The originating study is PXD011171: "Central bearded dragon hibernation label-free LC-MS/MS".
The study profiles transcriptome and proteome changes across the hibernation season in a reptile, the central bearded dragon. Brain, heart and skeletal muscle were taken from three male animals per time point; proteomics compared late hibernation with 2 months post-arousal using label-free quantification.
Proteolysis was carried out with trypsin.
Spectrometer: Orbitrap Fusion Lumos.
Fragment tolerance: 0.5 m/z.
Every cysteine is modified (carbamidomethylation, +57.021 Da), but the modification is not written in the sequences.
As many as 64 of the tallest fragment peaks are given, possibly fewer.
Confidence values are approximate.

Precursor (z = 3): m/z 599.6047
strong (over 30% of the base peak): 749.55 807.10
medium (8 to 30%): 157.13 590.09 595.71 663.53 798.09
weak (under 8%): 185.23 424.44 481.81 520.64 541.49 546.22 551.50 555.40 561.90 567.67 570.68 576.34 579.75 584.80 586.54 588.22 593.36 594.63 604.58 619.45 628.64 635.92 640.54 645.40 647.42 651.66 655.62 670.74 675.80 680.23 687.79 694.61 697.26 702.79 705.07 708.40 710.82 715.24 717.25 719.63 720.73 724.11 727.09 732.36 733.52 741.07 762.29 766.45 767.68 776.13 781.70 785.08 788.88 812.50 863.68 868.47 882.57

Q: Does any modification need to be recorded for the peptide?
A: No, nothing to report.

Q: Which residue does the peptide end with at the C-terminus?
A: Arginine, symbol R.

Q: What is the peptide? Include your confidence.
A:
- ALDGDFSEDNRNKCR (99%)

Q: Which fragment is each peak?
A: 733.52 is y5 | 481.81 is y7^2+ | 590.09 is y9^2+ | 663.53 is y10^2+ | 749.55 is y12^2+ | 807.10 is y13^2+ | 185.23 is b2 | 798.09 is y13-H2O^2+ | 157.13 is a2 or y1-H2O

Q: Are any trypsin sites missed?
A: Number missed: 2, directly after R11 and K13.